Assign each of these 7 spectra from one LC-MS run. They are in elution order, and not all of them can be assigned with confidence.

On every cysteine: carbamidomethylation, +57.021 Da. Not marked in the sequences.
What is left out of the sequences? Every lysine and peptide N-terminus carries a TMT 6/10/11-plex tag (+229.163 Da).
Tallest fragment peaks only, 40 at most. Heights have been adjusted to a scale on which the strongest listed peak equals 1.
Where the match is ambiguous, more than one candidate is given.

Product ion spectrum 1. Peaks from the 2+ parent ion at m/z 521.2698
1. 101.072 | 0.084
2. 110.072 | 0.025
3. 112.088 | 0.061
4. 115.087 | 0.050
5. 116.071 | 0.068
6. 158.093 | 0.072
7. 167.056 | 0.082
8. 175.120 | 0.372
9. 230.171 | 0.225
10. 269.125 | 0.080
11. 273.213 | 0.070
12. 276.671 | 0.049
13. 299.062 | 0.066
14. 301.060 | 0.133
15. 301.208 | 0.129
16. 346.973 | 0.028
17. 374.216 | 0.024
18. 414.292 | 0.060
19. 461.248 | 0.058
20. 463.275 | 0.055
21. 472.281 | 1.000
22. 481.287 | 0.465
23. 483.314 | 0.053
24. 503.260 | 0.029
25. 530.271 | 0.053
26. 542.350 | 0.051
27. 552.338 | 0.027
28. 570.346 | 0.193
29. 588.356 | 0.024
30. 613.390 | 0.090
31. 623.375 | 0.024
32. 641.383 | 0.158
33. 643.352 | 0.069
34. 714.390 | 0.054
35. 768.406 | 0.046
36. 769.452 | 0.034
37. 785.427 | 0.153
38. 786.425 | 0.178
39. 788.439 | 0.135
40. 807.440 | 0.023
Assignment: ALS(ph)SAQR
Posterior probability: 95%
Modified residues: phosphorylation on S3; Monoisotopic mass: 1040.5219 Da; From protein: GB1/RHD3-type G domain-containing protein (Atl2, Q8BYP9); Precursor neutral mass: 1040.525 Da; Order not fixed by the main ion series: A5-Q6
Peak labels:
1. 101.072 | 0.084 "Imm-Q"
2. 110.072 | 0.025 "unknown"
3. 112.088 | 0.061 "Imm-R-NH3"
4. 115.087 | 0.050 "unknown"
5. 116.071 | 0.068 "unknown"
6. 158.093 | 0.072 "y1-NH3"
7. 167.056 | 0.082 "unknown"
8. 175.120 | 0.372 "y1"
9. 230.171 | 0.225 "tag ion"
10. 269.125 | 0.080 "unknown"
11. 273.213 | 0.070 "a1"
12. 276.671 | 0.049 "unknown"
13. 299.062 | 0.066 "unknown"
14. 301.060 | 0.133 "unknown"
15. 301.208 | 0.129 "b1"
16. 346.973 | 0.028 "unknown"
17. 374.216 | 0.024 "y3"
18. 414.292 | 0.060 "b2"
19. 461.248 | 0.058 "y4"
20. 463.275 | 0.055 "unknown"
21. 472.281 | 1.000 "precursor-H3PO4++"
22. 481.287 | 0.465 "unknown"
23. 483.314 | 0.053 "b3-H3PO4"
24. 503.260 | 0.029 "unknown"
25. 530.271 | 0.053 "y5-H3PO4"
26. 542.350 | 0.051 "unknown"
27. 552.338 | 0.027 "unknown"
28. 570.346 | 0.193 "b4-H3PO4"
29. 588.356 | 0.024 "unknown"
30. 613.390 | 0.090 "unknown"
31. 623.375 | 0.024 "unknown"
32. 641.383 | 0.158 "b5-H3PO4"
33. 643.352 | 0.069 "y6-H3PO4"
34. 714.390 | 0.054 "unknown"
35. 768.406 | 0.046 "unknown"
36. 769.452 | 0.034 "unknown"
37. 785.427 | 0.153 "unknown"
38. 786.425 | 0.178 "unknown"
39. 788.439 | 0.135 "unknown"
40. 807.440 | 0.023 "unknown"

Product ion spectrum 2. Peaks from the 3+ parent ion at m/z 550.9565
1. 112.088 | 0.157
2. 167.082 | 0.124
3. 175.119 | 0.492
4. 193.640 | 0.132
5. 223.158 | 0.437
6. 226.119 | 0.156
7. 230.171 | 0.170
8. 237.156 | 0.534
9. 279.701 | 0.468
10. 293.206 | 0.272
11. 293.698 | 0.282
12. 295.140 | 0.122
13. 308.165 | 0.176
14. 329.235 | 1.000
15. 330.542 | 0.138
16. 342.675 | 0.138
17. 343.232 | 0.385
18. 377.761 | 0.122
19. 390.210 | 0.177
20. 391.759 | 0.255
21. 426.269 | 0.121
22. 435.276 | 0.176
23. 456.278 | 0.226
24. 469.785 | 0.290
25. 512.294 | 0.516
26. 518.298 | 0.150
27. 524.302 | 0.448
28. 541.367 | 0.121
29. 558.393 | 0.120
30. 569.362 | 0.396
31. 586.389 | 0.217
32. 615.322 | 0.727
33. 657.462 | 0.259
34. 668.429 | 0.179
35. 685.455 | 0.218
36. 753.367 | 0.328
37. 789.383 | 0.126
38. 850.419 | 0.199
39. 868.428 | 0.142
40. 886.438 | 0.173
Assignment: RSIVPSS(ph)PQSQR
Posterior probability: 95%
Other possibilities: RSIVPS(ph)SPQSQR 5%
The doubt is over which residue is modified.
Modified residues: phosphorylation on S7; Monoisotopic mass: 1649.8453 Da; From protein: Stromal interaction molecule 2 (Stim2, P83093); Precursor neutral mass: 1649.848 Da; Order not fixed by the main ion series: P8-Q9, S10-Q11
Peak labels (top candidate):
1. 112.088 | 0.157 "Imm-R-NH3"
2. 167.082 | 0.124 "unknown"
3. 175.119 | 0.492 "y1"
4. 193.640 | 0.132 "b1++"
5. 223.158 | 0.437 "unknown"
6. 226.119 | 0.156 "int. PQ"
7. 230.171 | 0.170 "tag ion"
8. 237.156 | 0.534 "b2++"
9. 279.701 | 0.468 "unknown"
10. 293.206 | 0.272 "unknown"
11. 293.698 | 0.282 "b3++"
12. 295.140 | 0.122 "unknown"
13. 308.165 | 0.176 "y5++"
14. 329.235 | 1.000 "unknown"
15. 330.542 | 0.138 "unknown"
16. 342.675 | 0.138 "y6-H3PO4++"
17. 343.232 | 0.385 "b4++"
18. 377.761 | 0.122 "unknown"
19. 390.210 | 0.177 "y3"
20. 391.759 | 0.255 "b5++"
21. 426.269 | 0.121 "b6-H2O++"
22. 435.276 | 0.176 "b6++"
23. 456.278 | 0.226 "b2-NH3"
24. 469.785 | 0.290 "b7-H3PO4++"
25. 512.294 | 0.516 "unknown"
26. 518.298 | 0.150 "precursor-H3PO4+++"
27. 524.302 | 0.448 "unknown"
28. 541.367 | 0.121 "unknown"
29. 558.393 | 0.120 "a3"
30. 569.362 | 0.396 "b3-NH3"
31. 586.389 | 0.217 "b3"
32. 615.322 | 0.727 "y5"
33. 657.462 | 0.259 "a4"
34. 668.429 | 0.179 "b4-NH3"
35. 685.455 | 0.218 "b4"
36. 753.367 | 0.328 "unknown"
37. 789.383 | 0.126 "unknown"
38. 850.419 | 0.199 "unknown"
39. 868.428 | 0.142 "y8-H3PO4"
40. 886.438 | 0.173 "unknown"

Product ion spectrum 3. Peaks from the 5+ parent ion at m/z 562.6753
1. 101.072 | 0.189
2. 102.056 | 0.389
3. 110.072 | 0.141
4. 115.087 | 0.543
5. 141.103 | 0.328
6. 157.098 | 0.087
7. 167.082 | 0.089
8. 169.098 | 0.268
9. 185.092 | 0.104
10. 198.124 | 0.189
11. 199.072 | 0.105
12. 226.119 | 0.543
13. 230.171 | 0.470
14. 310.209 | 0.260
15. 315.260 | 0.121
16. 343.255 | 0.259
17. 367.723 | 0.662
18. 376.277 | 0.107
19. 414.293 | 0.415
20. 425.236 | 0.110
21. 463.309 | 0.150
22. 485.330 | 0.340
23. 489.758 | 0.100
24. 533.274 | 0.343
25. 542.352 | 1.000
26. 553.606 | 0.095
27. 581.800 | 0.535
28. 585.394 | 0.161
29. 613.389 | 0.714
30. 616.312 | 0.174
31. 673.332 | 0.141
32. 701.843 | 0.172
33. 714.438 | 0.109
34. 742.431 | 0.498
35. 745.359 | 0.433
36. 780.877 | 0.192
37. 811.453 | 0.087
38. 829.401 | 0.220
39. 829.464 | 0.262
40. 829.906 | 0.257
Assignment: LAAGAESPQPASGNS(ph)PSEDDRSK
Posterior probability: 99%
Modified residues: phosphorylation on S15; Monoisotopic mass: 2808.3333 Da; From protein: Protein kinase C epsilon type (Prkce, P16054); Precursor neutral mass: 2808.340 Da; Order not fixed by the main ion series: P8-S15
Peak labels:
1. 101.072 | 0.189 "Imm-Q"
2. 102.056 | 0.389 "Imm-E"
3. 110.072 | 0.141 "unknown"
4. 115.087 | 0.543 "unknown"
5. 141.103 | 0.328 "int. PA-CO"
6. 157.098 | 0.087 "int. SP-CO"
7. 167.082 | 0.089 "int. SP-H2O"
8. 169.098 | 0.268 "int. PA"
9. 185.092 | 0.104 "int. SP"
10. 198.124 | 0.189 "int. PQ-CO"
11. 199.072 | 0.105 "unknown"
12. 226.119 | 0.543 "int. PQ"
13. 230.171 | 0.470 "tag ion"
14. 310.209 | 0.260 "y3++"
15. 315.260 | 0.121 "a1"
16. 343.255 | 0.259 "b1"
17. 367.723 | 0.662 "y4++"
18. 376.277 | 0.107 "y1"
19. 414.293 | 0.415 "b2"
20. 425.236 | 0.110 "y5++"
21. 463.309 | 0.150 "y2"
22. 485.330 | 0.340 "b3"
23. 489.758 | 0.100 "y6++"
24. 533.274 | 0.343 "y7++"
25. 542.352 | 1.000 "b4"
26. 553.606 | 0.095 "unknown"
27. 581.800 | 0.535 "y8++"
28. 585.394 | 0.161 "a5"
29. 613.389 | 0.714 "b5"
30. 616.312 | 0.174 "y9-H3PO4++"
31. 673.332 | 0.141 "y10-H3PO4++"
32. 701.843 | 0.172 "y11-H3PO4++"
33. 714.438 | 0.109 "a6"
34. 742.431 | 0.498 "b6"
35. 745.359 | 0.433 "y12-H3PO4++"
36. 780.877 | 0.192 "y13-H3PO4++"
37. 811.453 | 0.087 "b7-H2O"
38. 829.401 | 0.220 "y14-H3PO4++"
39. 829.464 | 0.262 "b7"
40. 829.906 | 0.257 "y14-H3PO4++ isotope"

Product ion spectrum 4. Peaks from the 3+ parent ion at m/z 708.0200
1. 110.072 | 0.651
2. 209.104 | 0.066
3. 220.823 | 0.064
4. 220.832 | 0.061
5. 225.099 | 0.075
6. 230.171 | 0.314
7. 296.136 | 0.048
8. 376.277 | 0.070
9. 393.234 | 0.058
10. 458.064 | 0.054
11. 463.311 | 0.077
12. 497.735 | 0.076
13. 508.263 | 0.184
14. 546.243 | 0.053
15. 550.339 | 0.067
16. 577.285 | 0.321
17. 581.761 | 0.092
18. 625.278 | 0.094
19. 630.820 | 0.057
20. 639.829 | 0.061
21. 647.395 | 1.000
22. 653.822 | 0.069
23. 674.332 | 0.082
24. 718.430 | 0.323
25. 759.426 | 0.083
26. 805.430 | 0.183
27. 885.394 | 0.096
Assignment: YDS(ph)PLHSASHAPSSK
Posterior probability: 65%
Other possibilities: YDSPLHS(ph)ASHAPSSK 20%; YDSPLHSAS(ph)HAPSSK 15%
The doubt is over which residue is modified.
From protein: Actin-binding LIM protein 1 (Ablim1, Q8K4G5); Precursor neutral mass: 2121.038 Da
Peak labels (top candidate):
1. 110.072 | 0.651 "Imm-H"
2. 209.104 | 0.066 "int. HA"
3. 220.823 | 0.064 "unknown"
4. 220.832 | 0.061 "unknown"
5. 225.099 | 0.075 "int. HS"
6. 230.171 | 0.314 "tag ion"
7. 296.136 | 0.048 "int. HSA"
8. 376.277 | 0.070 "y1"
9. 393.234 | 0.058 "b1"
10. 458.064 | 0.054 "unknown"
11. 463.311 | 0.077 "y2"
12. 497.735 | 0.076 "unknown"
13. 508.263 | 0.184 "b2"
14. 546.243 | 0.053 "b7-H2O++"
15. 550.339 | 0.067 "y3"
16. 577.285 | 0.321 "b3-H3PO4"
17. 581.761 | 0.092 "b8-H2O++"
18. 625.278 | 0.094 "b9-H2O++"
19. 630.820 | 0.057 "unknown"
20. 639.829 | 0.061 "unknown"
21. 647.395 | 1.000 "y4"
22. 653.822 | 0.069 "b10-H3PO4++"
23. 674.332 | 0.082 "b4-H3PO4"
24. 718.430 | 0.323 "y5"
25. 759.426 | 0.083 "unknown"
26. 805.430 | 0.183 "unknown"
27. 885.394 | 0.096 "b5"

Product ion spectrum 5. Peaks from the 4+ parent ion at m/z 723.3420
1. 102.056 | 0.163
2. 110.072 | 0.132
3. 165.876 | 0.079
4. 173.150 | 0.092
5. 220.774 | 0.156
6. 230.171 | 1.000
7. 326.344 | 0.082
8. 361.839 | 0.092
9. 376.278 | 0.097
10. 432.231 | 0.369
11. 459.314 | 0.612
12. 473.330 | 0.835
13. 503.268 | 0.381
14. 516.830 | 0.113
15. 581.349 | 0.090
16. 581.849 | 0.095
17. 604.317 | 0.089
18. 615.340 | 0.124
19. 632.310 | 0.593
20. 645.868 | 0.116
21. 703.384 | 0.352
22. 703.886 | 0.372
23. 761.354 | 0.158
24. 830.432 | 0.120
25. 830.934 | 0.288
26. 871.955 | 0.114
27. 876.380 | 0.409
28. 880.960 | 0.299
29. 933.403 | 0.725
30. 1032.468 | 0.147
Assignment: SDAEEDGVTGS(ph)QDEEDSKPK
Posterior probability: 85%
Other possibilities: SDAEEDGVT(ph)GSQDEEDSKPK 15%
The doubt is over which residue is modified.
Modified residues: phosphorylation on S11; Monoisotopic mass: 2889.3373 Da; From protein: Calnexin (Canx, P35564); Precursor neutral mass: 2889.339 Da; Order not fixed by the main ion series: S1-D2, T9-Q12, S17-K18
Peak labels (top candidate):
1. 102.056 | 0.163 "Imm-E"
2. 110.072 | 0.132 "unknown"
3. 165.876 | 0.079 "unknown"
4. 173.150 | 0.092 "unknown"
5. 220.774 | 0.156 "unknown"
6. 230.171 | 1.000 "tag ion"
7. 326.344 | 0.082 "unknown"
8. 361.839 | 0.092 "unknown"
9. 376.278 | 0.097 "y1"
10. 432.231 | 0.369 "b2"
11. 459.314 | 0.612 "y4++"
12. 473.330 | 0.835 "y2"
13. 503.268 | 0.381 "b3"
14. 516.830 | 0.113 "y5++"
15. 581.349 | 0.090 "y6++"
16. 581.849 | 0.095 "y6++ isotope"
17. 604.317 | 0.089 "a4"
18. 615.340 | 0.124 "unknown"
19. 632.310 | 0.593 "b4"
20. 645.868 | 0.116 "y7++"
21. 703.384 | 0.352 "y8++"
22. 703.886 | 0.372 "y8++ isotope"
23. 761.354 | 0.158 "b5"
24. 830.432 | 0.120 "y11-H3PO4++"
25. 830.934 | 0.288 "unknown"
26. 871.955 | 0.114 "unknown"
27. 876.380 | 0.409 "b6"
28. 880.960 | 0.299 "y12-H3PO4++"
29. 933.403 | 0.725 "b7"
30. 1032.468 | 0.147 "b8"

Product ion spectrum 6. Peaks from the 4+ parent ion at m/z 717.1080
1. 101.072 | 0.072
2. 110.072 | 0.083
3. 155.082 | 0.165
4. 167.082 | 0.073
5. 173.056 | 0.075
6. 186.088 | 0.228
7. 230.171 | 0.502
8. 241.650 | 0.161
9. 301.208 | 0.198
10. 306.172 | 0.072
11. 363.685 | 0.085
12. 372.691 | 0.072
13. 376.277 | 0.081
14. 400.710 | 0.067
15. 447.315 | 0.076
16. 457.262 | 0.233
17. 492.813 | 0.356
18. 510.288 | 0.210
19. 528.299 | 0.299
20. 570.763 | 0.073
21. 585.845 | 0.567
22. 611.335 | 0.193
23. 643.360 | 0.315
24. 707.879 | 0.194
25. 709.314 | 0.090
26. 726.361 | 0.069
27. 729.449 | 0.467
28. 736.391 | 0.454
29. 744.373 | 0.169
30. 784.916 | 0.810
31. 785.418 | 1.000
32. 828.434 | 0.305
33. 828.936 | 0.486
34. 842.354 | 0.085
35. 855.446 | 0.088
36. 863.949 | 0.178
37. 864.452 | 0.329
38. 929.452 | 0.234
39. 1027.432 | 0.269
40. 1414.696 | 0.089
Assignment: ASS(ph)ATDGQLASPGENGEVRPGQAK
Posterior probability: 45%
Other possibilities: AS(ph)SATDGQLASPGENGEVRPGQAK 40%
The doubt is over which residue is modified.
From protein: Protein kinase C epsilon type (Prkce, P16054); Precursor neutral mass: 2864.403 Da
Peak labels (top candidate):
1. 101.072 | 0.072 "Imm-Q"
2. 110.072 | 0.083 "unknown"
3. 155.082 | 0.165 "unknown"
4. 167.082 | 0.073 "unknown"
5. 173.056 | 0.075 "unknown"
6. 186.088 | 0.228 "unknown"
7. 230.171 | 0.502 "tag ion"
8. 241.650 | 0.161 "unknown"
9. 301.208 | 0.198 "b1"
10. 306.172 | 0.072 "unknown"
11. 363.685 | 0.085 "unknown"
12. 372.691 | 0.072 "unknown"
13. 376.277 | 0.081 "y1"
14. 400.710 | 0.067 "unknown"
15. 447.315 | 0.076 "y2"
16. 457.262 | 0.233 "b3-H3PO4"
17. 492.813 | 0.356 "y7++"
18. 510.288 | 0.210 "unknown"
19. 528.299 | 0.299 "b4-H3PO4"
20. 570.763 | 0.073 "unknown"
21. 585.845 | 0.567 "y9++"
22. 611.335 | 0.193 "unknown"
23. 643.360 | 0.315 "unknown"
24. 707.879 | 0.194 "unknown"
25. 709.314 | 0.090 "b5-H2O"
26. 726.361 | 0.069 "unknown"
27. 729.449 | 0.467 "y5"
28. 736.391 | 0.454 "unknown"
29. 744.373 | 0.169 "b6-H3PO4"
30. 784.916 | 0.810 "unknown"
31. 785.418 | 1.000 "unknown"
32. 828.434 | 0.305 "unknown"
33. 828.936 | 0.486 "unknown"
34. 842.354 | 0.085 "b6"
35. 855.446 | 0.088 "unknown"
36. 863.949 | 0.178 "unknown"
37. 864.452 | 0.329 "unknown"
38. 929.452 | 0.234 "b8-H3PO4"
39. 1027.432 | 0.269 "b8"
40. 1414.696 | 0.089 "unknown"

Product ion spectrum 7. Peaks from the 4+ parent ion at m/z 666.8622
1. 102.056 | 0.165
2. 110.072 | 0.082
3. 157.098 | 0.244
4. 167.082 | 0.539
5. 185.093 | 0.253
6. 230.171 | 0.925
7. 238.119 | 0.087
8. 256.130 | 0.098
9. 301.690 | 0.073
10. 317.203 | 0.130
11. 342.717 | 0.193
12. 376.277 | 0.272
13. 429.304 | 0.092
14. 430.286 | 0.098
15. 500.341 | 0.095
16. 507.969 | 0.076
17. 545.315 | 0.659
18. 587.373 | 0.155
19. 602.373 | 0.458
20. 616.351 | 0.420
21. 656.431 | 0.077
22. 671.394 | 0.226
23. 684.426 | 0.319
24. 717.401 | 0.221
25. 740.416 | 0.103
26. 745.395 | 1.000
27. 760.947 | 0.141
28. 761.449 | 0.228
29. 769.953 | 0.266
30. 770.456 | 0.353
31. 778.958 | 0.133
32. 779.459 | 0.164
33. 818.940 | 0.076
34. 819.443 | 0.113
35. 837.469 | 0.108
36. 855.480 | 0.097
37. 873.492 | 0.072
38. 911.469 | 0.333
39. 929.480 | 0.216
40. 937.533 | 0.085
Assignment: SLDAEPSVPSAAKPSS(ph)PEK
Posterior probability: 80%
Other possibilities: SLDAEPSVPS(ph)AAKPSSPEK 15%
The doubt is over which residue is modified.
From protein: Pogo transposable element with ZNF domain (Pogz, Q8BZH4); Precursor neutral mass: 2663.420 Da
Peak labels (top candidate):
1. 102.056 | 0.165 "Imm-E"
2. 110.072 | 0.082 "unknown"
3. 157.098 | 0.244 "int. PS-CO"
4. 167.082 | 0.539 "int. PS-H2O"
5. 185.093 | 0.253 "int. PS"
6. 230.171 | 0.925 "tag ion"
7. 238.119 | 0.087 "int. PSA-H2O"
8. 256.130 | 0.098 "int. PSA"
9. 301.690 | 0.073 "y3++"
10. 317.203 | 0.130 "b1"
11. 342.717 | 0.193 "unknown"
12. 376.277 | 0.272 "y1"
13. 429.304 | 0.092 "int. AK"
14. 430.286 | 0.098 "b2"
15. 500.341 | 0.095 "int. AAK"
16. 507.969 | 0.076 "unknown"
17. 545.315 | 0.659 "b3"
18. 587.373 | 0.155 "int. SAAK"
19. 602.373 | 0.458 "y3"
20. 616.351 | 0.420 "b4"
21. 656.431 | 0.077 "unknown"
22. 671.394 | 0.226 "y4-H3PO4"
23. 684.426 | 0.319 "int. PSAAK"
24. 717.401 | 0.221 "a5"
25. 740.416 | 0.103 "unknown"
26. 745.395 | 1.000 "b5"
27. 760.947 | 0.141 "unknown"
28. 761.449 | 0.228 "unknown"
29. 769.953 | 0.266 "y11-H3PO4++"
30. 770.456 | 0.353 "y11-H3PO4++ isotope"
31. 778.958 | 0.133 "unknown"
32. 779.459 | 0.164 "unknown"
33. 818.940 | 0.076 "y11++"
34. 819.443 | 0.113 "y11++ isotope"
35. 837.469 | 0.108 "unknown"
36. 855.480 | 0.097 "y6-H3PO4"
37. 873.492 | 0.072 "unknown"
38. 911.469 | 0.333 "b7-H2O"
39. 929.480 | 0.216 "b7"
40. 937.533 | 0.085 "unknown"

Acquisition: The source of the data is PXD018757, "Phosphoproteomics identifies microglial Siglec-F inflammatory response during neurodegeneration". The sample material stems from Mus musculus. Experimental condition: method: TMT labelled, phosphopeptide enrichment, LC-MS/MS. The protease used was trypsin. Fragmentation: HCD.